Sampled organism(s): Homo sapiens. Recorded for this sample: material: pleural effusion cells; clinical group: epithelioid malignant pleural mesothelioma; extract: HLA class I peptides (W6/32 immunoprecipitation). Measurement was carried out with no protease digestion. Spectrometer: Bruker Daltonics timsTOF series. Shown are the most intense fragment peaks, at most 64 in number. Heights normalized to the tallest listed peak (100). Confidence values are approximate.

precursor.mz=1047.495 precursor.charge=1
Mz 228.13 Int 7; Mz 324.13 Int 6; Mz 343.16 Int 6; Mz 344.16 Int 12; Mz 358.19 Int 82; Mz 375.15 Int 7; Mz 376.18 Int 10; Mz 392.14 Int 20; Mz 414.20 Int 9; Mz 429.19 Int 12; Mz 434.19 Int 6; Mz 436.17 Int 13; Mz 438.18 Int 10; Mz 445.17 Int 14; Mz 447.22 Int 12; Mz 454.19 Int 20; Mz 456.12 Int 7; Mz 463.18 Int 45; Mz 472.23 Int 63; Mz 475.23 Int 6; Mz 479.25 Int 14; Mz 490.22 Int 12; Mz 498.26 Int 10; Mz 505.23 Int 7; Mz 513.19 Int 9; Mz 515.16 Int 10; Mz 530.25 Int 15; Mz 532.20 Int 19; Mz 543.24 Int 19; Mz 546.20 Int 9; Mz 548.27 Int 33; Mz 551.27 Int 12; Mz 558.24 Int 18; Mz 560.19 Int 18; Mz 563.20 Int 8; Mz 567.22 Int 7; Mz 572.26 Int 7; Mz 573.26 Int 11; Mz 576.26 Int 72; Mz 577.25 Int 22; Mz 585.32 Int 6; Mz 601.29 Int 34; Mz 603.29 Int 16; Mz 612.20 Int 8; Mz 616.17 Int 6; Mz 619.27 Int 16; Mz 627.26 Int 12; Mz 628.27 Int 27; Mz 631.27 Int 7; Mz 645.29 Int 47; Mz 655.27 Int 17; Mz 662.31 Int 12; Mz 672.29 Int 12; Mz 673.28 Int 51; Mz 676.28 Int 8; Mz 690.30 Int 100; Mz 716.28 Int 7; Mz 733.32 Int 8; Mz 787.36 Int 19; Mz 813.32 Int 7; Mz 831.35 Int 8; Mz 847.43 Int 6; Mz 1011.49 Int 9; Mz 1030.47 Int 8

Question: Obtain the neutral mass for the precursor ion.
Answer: It comes to 1046.488 Da, via (m/z − 1.00728) × 1.

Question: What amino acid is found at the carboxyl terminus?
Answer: Leucine or isoleucine (L/I).

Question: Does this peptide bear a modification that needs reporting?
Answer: None to report.

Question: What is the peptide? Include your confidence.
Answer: AEFDLNPEL 99%

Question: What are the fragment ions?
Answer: 358.19: y_3, 472.23: y_4, 585.32: y_5, 847.43: y_7, 463.18: b_4, 576.26: b_5, 690.30: b_6, 787.36: b_7, 445.17: b_4-18, 558.24: b_5-18, 672.29: b_6-18, 673.28: b_6-17, 548.27: a_5, 662.31: a_6, 1030.47: parent-17, 343.16: int DLN, 376.18: int FDL, 392.14: int EFD, 490.22: int FDLN, 505.23: int EFDL

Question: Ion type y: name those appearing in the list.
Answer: y3, y4, y5 and y7.

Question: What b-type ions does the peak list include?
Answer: b4, b5, b6 and b7.

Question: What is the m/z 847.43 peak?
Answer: m/z 847.43 is identified as y_7, representing the last 7 residues (FDLNPEL), charge 1+.

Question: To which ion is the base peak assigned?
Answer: m/z 690.30 = b_6; the first 6 residues (AEFDLN), charge 1+.